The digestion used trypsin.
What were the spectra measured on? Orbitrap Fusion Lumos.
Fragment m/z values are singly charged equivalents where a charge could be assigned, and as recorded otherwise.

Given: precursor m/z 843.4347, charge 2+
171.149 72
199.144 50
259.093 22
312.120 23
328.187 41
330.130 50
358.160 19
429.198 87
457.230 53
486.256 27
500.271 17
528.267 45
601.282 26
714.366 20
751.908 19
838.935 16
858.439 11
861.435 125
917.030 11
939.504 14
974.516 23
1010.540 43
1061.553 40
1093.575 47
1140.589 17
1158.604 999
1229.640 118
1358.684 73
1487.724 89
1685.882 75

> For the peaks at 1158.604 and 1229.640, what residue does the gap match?
For a gap of 71.036, the match is alanine (A), with residue mass 71.037.

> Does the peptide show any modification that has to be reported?
Yes. Modification list: a heavy SILAC label on R15.

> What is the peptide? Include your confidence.
VVEEAPSIFLDAETR[Label:13C(6)15N(4)] (prob. 99%)

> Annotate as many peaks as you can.
171.15 a2 | 199.14 b2 | 259.09 internal-EE | 312.12 internal-EEA-H2O | 328.19 b3 | 330.13 internal-EEA | 358.16 internal-VEE | 429.20 internal-VEEA | 457.23 b4 | 486.26 y4 | 500.27 a5 | 528.27 b5 | 601.28 y5 | 714.37 y6 | 861.44 y7 | 974.52 y8 | 1061.55 y9 | 1140.59 y10-H2O | 1158.60 y10 | 1229.64 y11 | 1358.68 y12 | 1487.72 y13 | 1685.88 p

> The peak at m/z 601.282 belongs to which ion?
m/z 601.282 represents y5, namely the last 5 residues (DAETR), charge 1+.

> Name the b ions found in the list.
b2, b3, b4 and b5.